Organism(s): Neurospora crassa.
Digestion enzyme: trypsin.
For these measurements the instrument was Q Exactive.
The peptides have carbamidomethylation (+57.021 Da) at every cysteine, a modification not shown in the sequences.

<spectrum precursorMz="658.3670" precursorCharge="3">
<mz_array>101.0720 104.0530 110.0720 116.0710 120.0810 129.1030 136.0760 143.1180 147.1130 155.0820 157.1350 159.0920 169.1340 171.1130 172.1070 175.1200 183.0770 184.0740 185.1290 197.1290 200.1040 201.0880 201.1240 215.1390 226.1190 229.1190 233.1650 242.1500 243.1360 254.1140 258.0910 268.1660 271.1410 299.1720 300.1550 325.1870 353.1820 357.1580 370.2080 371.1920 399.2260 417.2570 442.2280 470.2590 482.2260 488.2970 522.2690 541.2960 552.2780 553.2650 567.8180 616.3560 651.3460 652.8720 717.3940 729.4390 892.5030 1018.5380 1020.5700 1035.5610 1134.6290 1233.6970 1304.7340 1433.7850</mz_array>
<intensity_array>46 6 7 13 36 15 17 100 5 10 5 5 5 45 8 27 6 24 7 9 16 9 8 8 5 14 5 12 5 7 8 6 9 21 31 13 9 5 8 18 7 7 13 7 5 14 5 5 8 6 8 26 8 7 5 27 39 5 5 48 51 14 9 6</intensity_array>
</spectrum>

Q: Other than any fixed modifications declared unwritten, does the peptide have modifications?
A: The answer is yes: methylation on E11.

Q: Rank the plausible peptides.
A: GIQAAVEAVVE[+14.0157]YLQANKR
How sure: 90%

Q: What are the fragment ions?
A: 101.07 -> Imm-Q | 136.08 -> Imm-Y | 143.12 -> a2 | 171.11 -> b2 | 172.11 -> int QA-28 | 175.12 -> y1 | 183.08 -> int EA-18 | 200.10 -> int QA | 201.09 -> int EA | 201.12 -> int VE-28 | 215.14 -> int VE[+14.0157]-28 | 229.12 -> int VE | 242.15 -> int IQ | 243.14 -> int VE[+14.0157] | 271.14 -> int QAA | 299.17 -> b3 | 300.16 -> int AVE | 353.18 -> b4-17 | 370.21 -> b4 | 371.19 -> int AAVE | 399.23 -> int VEAV | 417.26 -> y3 | 488.30 -> y4 | 567.82 -> y9^2 | 616.36 -> y5 | 651.35 -> b7-18 | 652.87 -> y11^2 | 717.39 -> y12^2 | 729.44 -> y6 | 892.50 -> y7 | 1018.54 -> y8-17 | 1035.56 -> y8 | 1134.63 -> y9 | 1233.70 -> y10 | 1304.73 -> y11 | 1433.79 -> y12

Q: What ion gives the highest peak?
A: The ion observed at m/z 143.1180 is a2. It represents the first 2 residues (GI), charge 1+, minus CO.

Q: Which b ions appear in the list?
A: b2, b3 and b4.